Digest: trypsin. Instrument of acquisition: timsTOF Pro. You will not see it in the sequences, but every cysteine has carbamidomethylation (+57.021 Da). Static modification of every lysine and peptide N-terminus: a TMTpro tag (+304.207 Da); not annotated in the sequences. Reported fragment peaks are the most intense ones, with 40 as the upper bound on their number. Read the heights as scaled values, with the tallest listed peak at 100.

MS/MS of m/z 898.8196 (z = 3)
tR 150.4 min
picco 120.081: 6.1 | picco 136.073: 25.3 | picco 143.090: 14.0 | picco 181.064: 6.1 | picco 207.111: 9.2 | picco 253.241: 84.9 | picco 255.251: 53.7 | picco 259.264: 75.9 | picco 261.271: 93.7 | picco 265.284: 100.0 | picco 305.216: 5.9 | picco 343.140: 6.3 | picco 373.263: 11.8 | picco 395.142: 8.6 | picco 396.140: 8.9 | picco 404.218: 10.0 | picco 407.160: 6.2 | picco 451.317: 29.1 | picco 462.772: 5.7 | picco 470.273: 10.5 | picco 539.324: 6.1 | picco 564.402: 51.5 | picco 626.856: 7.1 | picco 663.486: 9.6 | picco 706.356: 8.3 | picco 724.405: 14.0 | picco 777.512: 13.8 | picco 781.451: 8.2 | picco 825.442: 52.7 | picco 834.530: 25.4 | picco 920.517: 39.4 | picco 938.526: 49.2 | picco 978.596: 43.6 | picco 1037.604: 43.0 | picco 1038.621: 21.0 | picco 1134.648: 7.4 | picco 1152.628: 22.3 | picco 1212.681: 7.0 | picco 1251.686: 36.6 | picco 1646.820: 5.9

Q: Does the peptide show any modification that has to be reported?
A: No.

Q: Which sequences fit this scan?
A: SFANTLVDVCAYAGSGNVLK (confident, 99%)

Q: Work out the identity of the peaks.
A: 120.081 imm(F), 136.073 imm(Y), 305.216 tag ion, 451.317 y1, 539.324 b2, 564.402 y2, 724.405 b4, 777.512 y4, 825.442 b5, 834.530 y5, 920.517 b6-18, 938.526 b6, 978.596 y7, 1037.604 b7, 1152.628 b8, 1212.681 y9, 1251.686 b9

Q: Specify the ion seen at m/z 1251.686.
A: Ion b9 is the peak at m/z 1251.686: the first 9 residues (SFANTLVDV), charge 1+.